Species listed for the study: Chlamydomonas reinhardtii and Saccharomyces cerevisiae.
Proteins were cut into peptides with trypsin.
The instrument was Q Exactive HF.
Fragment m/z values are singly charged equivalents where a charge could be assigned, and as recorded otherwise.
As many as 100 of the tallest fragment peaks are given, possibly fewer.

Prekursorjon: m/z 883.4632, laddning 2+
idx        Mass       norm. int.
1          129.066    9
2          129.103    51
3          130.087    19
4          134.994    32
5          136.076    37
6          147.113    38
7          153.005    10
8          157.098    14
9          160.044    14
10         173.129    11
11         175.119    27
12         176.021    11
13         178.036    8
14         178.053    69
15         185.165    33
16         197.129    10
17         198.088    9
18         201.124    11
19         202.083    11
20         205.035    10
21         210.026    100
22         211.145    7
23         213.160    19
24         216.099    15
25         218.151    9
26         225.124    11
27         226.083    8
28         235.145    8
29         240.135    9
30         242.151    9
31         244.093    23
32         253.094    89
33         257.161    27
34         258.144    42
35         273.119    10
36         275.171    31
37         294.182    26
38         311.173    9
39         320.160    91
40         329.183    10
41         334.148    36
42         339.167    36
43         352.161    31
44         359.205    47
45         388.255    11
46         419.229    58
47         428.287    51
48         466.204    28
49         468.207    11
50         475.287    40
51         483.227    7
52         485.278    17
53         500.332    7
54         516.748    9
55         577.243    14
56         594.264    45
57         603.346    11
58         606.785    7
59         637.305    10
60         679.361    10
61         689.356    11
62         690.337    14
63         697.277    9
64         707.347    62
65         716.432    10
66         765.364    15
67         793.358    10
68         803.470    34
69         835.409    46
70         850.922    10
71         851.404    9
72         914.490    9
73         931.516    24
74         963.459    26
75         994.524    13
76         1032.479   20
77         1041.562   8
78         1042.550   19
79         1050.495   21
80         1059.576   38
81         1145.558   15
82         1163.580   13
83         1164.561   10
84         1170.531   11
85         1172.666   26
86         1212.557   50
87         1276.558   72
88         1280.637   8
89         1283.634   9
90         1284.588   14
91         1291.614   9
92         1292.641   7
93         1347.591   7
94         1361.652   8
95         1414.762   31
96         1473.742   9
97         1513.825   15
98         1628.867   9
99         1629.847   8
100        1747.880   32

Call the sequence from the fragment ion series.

The precursor at m/z 883.4632 with charge 2+ has a neutral mass of 1764.912 Da.

Beginning at water plus a proton (19.018), read the y ions from the C-terminus:
y1 147.113: +128.095 = K
y2 275.171: +128.058 = Q
y3 388.255: +113.084 = L/I
y4 475.287: +87.032 = S
y5 603.346: +128.059 = Q
y6 716.432: +113.086 = L/I
y7 803.470: +87.038 = S
y8 931.516: +128.046 = Q
y9 1059.576: +128.060 = Q
y10 1172.666: +113.090 = L/I
y12 1414.762: +242.096 = a gap that fits N + Q (order open)
y13 1513.825: +99.063 = V
y14 1628.867: +115.042 = D
Step from the final y ion to the whole peptide (MH+): 137.05 = H

b series from the N-terminal end, starting value H+ (1.007):
b2 253.094: +252.087 = a gap that fits D + H (order open)
b3 352.161: +99.067 = V
b4 466.204: +114.043 = N
b5 594.264: +128.060 = Q
b6 707.347: +113.083 = L/I
b7 835.409: +128.062 = Q
b8 963.459: +128.050 = Q
b9 1050.495: +87.036 = S
b10 1163.580: +113.085 = L/I

HDVNQIQQSLQSIQK matches; calculated mass 1764.912 Da. Caveat: nothing in these steps tells L from I.

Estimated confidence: near certain
Identified fragments:
mz,ion
129.10,y1-H2O
130.09,y1-NH3
147.11,y1
253.09,b2
257.16,y2-H2O
258.14,y2-NH3
275.17,y2
311.17,internal QSL-H2O
329.18,internal QSL
334.15,b3-H2O
352.16,b3
388.26,y3
466.20,b4
475.29,y4
516.75,b9-H2O++
577.24,b5-NH3
594.26,b5
603.35,y5
707.35,b6
716.43,y6
803.47,y7
835.41,b7
914.49,y8-NH3
931.52,y8
963.46,b8
1032.48,b9-H2O
1041.56,y9-H2O
1042.55,y9-NH3
1050.50,b9
1059.58,y9
1145.56,b10-H2O
1163.58,b10
1172.67,y10
1361.65,b12-NH3
1414.76,y12
1473.74,b13-H2O
1513.83,y13
1628.87,y14